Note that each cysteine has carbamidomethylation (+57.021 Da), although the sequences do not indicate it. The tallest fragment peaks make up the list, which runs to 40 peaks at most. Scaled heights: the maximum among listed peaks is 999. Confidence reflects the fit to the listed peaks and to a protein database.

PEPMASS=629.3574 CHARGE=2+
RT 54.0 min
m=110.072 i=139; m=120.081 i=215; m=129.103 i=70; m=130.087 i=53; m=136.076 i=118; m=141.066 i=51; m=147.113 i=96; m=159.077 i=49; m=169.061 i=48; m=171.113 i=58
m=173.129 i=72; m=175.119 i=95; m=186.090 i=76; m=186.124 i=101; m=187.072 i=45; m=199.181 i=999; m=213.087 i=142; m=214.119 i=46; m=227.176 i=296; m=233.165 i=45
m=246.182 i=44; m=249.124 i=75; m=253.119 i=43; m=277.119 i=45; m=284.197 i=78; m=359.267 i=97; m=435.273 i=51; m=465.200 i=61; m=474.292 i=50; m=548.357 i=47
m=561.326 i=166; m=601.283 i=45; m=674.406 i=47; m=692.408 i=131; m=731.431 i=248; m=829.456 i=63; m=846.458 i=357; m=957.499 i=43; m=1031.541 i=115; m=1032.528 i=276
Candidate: ILGQN[Deamidated]GISDLVK
How sure: 99%
Molecular formula: C55H96N14O19
Precursor mass error: +2.1 ppm
Matched intensity: 59%
From protein: L-lactate dehydrogenase A chain (LDHA, P00338)
Precursor neutral mass: 1256.700 Da
Order not shown by the fragments: none
Peak annotations:
m=110.072 i=139 (?); m=120.081 i=215 (?); m=129.103 i=70 (y1-H2O+); m=130.087 i=53 (y1-NH3+); m=136.076 i=118 (?); m=141.066 i=51 (?); m=147.113 i=96 (y1+); m=159.077 i=49 (?); m=169.061 i=48 (?); m=171.113 i=58 (int LG)
m=173.129 i=72 (?); m=175.119 i=95 (?); m=186.090 i=76 (int GQ); m=186.124 i=101 (?); m=187.072 i=45 (?); m=199.181 i=999 (a2+); m=213.087 i=142 (?); m=214.119 i=46 (?); m=227.176 i=296 (b2+); m=233.165 i=45 (?)
m=246.182 i=44 (y2+); m=249.124 i=75 (?); m=253.119 i=43 (?); m=277.119 i=45 (?); m=284.197 i=78 (b3+); m=359.267 i=97 (y3+); m=435.273 i=51 (?); m=465.200 i=61 (?); m=474.292 i=50 (y4+); m=548.357 i=47 (?)
m=561.326 i=166 (y5+); m=601.283 i=45 (?); m=674.406 i=47 (y6+); m=692.408 i=131 (?); m=731.431 i=248 (y7+); m=829.456 i=63 (?); m=846.458 i=357 (y8+); m=957.499 i=43 (y9-NH3+); m=1031.541 i=115 (y10+); m=1032.528 i=276 (?)

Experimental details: Sample source (organism): Homo sapiens. The experiment used HCD for fragmentation.